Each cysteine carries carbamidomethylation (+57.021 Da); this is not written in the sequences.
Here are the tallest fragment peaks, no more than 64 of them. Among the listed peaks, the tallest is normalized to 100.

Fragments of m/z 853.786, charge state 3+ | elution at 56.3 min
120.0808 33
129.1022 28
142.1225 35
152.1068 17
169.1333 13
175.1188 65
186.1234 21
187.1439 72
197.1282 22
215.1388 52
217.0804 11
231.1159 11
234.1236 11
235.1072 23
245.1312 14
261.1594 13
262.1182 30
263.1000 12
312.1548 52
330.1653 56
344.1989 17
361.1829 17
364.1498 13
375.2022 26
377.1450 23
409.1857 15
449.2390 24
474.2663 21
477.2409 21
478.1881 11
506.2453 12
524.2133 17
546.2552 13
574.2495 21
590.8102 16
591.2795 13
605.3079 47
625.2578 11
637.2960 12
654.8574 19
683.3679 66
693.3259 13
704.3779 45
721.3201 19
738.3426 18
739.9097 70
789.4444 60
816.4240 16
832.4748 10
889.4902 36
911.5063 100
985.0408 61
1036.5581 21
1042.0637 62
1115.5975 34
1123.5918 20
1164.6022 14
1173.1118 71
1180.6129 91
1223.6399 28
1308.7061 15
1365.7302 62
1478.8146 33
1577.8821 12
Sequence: LTDFNFLMVLGKGSFGKVMLADR
Match confidence: 99%
Modifications: none
Molecular formula: C117H187N29O31S2
Cleavages seen: 20 of 22
Protein: Protein kinase C alpha type (PRKCA, P17252)
Protein positions: 336-358
Peak annotations: 120.08 (imm. F) | 175.12 (y(1)) | 186.12 (GK internal) | 187.14 (a(2)) | 197.13 (b(2)-18) | 215.14 (b(2)) | 217.08 (TD internal) | 231.12 (MV internal) | 234.12 (FN-28 internal) | 235.11 (SF internal) | 245.13 (LM internal) | 261.16 (FL internal) | 262.12 (FN internal) | 263.10 (DF internal) | 312.15 (b(3)-18) | 330.17 (b(3)) | 344.20 (LMV internal) | 361.18 (y(3)) | 364.15 (TDF internal) | 375.20 (NFL internal) | 377.15 (DFN internal) | 409.19 (FNF internal) | 474.27 (y(4)) | 506.25 (NFLM internal) | 524.21 (DFNF internal) | 574.25 (b(5)-17) | 590.81 (y(11)(2+)) | 591.28 (b(5)) | 605.31 (y(5)) | 654.86 (y(12)(2+)) | 683.37 (y(13)(2+)) | 704.38 (y(6)) | 721.32 (b(6)-17) | 738.34 (b(6)) | 739.91 (y(14)(2+)) | 789.44 (y(15)(2+)) | 832.47 (y(7)) | 889.49 (y(8)) | 911.51 (y(17)(2+)) | 985.04 (y(18)(2+)) | 1036.56 (y(9)) | 1042.06 (y(19)(2+)) | 1115.60 (y(20)(2+)) | 1123.59 (y(10)) | 1164.60 (y(21)-17(2+)) | 1173.11 (y(21)(2+)) | 1180.61 (y(11)) | 1223.64 (y(22)(2+)) | 1308.71 (y(12)) | 1365.73 (y(13)) | 1478.81 (y(14)) | 1577.88 (y(15))

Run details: The analysed material came from Homo sapiens. Digestion of the proteins employed trypsin. Fragmented using HCD.